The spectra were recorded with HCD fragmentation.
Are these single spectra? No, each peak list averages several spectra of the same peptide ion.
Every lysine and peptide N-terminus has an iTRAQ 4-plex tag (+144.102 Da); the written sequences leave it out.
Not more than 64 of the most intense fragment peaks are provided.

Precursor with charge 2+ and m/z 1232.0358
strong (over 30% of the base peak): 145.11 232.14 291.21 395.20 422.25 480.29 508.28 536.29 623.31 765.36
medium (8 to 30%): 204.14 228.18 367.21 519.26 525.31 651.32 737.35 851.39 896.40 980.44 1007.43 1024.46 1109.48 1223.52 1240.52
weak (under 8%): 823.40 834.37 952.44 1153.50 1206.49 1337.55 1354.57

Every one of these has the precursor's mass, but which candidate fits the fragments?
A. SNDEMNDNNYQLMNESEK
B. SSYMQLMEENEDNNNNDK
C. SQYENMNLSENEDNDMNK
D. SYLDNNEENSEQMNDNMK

D, peptide SYLDNNEENSEQMNDNMK.

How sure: 99%
Peak identities:
291.21 → y1
422.25 → y2
536.29 → y3
651.32 → y4
765.36 → y5
896.40 → y6
1024.46 → y7
1153.50 → y8
1240.52 → y9
1354.57 → y10
232.14 → b1
395.20 → b2
508.28 → b3
623.31 → b4
737.35 → b5
851.39 → b6
980.44 → b7
1109.48 → b8
1223.52 → b9
519.26 → y3-NH3
1007.43 → y7-NH3
1337.55 → y10-NH3
834.37 → b6-NH3
1206.49 → b9-NH3
204.14 → a1
367.21 → a2
480.29 → a3
823.40 → a6
952.44 → a7
145.11 → tag ion